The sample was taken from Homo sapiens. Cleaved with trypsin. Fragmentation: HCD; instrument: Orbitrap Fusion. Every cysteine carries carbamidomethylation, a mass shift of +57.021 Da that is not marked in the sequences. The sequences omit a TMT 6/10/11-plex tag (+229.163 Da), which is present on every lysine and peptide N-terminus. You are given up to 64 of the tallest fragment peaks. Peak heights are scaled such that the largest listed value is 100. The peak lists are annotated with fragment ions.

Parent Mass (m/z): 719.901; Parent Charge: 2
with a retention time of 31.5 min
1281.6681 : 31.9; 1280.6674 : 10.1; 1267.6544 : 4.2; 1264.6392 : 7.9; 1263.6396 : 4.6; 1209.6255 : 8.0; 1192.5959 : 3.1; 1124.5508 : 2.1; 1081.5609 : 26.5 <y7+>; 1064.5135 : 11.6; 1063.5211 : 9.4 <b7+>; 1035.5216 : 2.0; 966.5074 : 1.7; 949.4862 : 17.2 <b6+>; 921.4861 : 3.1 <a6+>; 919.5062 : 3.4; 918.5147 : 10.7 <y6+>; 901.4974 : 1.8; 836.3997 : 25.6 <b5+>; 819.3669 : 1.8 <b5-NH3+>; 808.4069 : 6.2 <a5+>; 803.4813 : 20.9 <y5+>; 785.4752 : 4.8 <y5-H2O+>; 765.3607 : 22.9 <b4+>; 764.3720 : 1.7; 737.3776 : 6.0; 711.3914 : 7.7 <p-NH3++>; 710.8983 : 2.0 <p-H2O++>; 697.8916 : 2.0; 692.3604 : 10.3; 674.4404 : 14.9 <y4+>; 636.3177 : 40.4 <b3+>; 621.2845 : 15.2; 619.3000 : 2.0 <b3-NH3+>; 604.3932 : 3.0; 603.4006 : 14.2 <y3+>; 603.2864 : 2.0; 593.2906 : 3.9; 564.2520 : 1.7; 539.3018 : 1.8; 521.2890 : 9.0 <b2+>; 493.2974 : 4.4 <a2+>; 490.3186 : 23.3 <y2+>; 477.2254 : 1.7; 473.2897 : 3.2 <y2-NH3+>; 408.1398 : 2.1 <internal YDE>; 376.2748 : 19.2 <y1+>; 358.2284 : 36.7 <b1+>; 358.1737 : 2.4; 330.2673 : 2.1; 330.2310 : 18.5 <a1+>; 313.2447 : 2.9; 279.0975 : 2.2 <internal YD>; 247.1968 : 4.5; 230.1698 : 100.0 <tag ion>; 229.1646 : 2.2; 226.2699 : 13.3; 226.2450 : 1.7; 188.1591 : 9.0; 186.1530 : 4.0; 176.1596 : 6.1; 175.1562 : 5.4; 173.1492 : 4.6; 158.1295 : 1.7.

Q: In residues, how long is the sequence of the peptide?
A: 8 residues.

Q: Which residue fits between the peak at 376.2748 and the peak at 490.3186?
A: With a residue mass of 114.0429, asparagine (N) matches the gap of 114.0438.

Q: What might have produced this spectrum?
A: QYDEALNK
Match confidence: confident

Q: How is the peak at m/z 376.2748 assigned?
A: Ion y1+ is the peak at m/z 376.2748: the last residue (K), charge 1+.

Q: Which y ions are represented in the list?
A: y1, y2, y3, y4, y5, y6 and y7.